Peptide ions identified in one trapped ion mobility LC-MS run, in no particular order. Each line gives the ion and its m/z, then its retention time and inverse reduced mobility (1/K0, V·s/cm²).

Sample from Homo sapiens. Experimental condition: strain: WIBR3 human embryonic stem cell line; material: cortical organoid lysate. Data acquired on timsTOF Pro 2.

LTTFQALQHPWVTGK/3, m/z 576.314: 53.9 min, 1/K0 0.849
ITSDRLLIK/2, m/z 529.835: 24.6 min, 1/K0 0.839
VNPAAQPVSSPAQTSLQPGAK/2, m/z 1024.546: 34.9 min, 1/K0 1.134
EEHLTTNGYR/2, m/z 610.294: 12.0 min, 1/K0 0.887
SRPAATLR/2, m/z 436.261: 4.1 min, 1/K0 0.808
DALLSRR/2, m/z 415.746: 9.5 min, 1/K0 0.761
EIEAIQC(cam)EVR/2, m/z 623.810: 30.6 min, 1/K0 0.925
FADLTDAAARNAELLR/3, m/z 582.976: 54.0 min, 1/K0 0.863
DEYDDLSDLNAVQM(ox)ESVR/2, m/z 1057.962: 57.6 min, 1/K0 1.149
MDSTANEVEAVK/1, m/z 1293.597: 22.2 min, 1/K0 1.527
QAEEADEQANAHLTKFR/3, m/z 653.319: 20.7 min, 1/K0 0.852
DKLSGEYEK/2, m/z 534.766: 7.6 min, 1/K0 0.829
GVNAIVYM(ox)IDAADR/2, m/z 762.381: 54.3 min, 1/K0 0.998
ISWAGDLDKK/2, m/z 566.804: 27.9 min, 1/K0 0.878
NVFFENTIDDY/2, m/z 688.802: 69.4 min, 1/K0 0.913
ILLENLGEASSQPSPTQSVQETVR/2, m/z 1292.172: 58.1 min, 1/K0 1.257
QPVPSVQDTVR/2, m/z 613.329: 27.8 min, 1/K0 0.899
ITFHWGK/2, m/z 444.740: 31.1 min, 1/K0 0.768
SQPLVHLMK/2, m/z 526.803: 26.5 min, 1/K0 0.864
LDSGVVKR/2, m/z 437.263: 7.7 min, 1/K0 0.766
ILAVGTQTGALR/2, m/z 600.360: 37.4 min, 1/K0 0.883
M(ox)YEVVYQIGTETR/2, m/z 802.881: 46.7 min, 1/K0 1.001
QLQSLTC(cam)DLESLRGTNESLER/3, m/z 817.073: 57.8 min, 1/K0 0.966
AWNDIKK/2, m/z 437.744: 9.0 min, 1/K0 0.740
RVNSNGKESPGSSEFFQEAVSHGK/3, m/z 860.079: 52.0 min, 1/K0 0.981
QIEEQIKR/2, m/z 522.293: 8.4 min, 1/K0 0.835
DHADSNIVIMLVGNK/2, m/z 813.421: 61.2 min, 1/K0 1.005
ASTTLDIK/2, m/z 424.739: 17.7 min, 1/K0 0.742
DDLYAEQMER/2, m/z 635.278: 32.1 min, 1/K0 0.901
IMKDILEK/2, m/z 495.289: 23.7 min, 1/K0 0.814
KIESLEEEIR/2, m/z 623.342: 29.7 min, 1/K0 0.913
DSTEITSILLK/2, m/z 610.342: 62.7 min, 1/K0 0.880
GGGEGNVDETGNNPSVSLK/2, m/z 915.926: 27.5 min, 1/K0 1.034
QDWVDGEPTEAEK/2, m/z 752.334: 31.2 min, 1/K0 0.959
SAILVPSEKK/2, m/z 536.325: 14.5 min, 1/K0 0.872
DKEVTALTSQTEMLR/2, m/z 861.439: 43.9 min, 1/K0 1.038
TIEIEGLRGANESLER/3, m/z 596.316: 43.6 min, 1/K0 0.797
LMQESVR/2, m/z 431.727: 11.7 min, 1/K0 0.766
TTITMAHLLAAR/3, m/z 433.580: 44.8 min, 1/K0 0.769
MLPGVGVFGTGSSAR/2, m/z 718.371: 53.8 min, 1/K0 0.953
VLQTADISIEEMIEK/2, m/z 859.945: 66.5 min, 1/K0 1.058
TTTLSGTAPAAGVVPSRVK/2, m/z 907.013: 34.1 min, 1/K0 1.075
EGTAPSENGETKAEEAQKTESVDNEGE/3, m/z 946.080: 20.3 min, 1/K0 0.932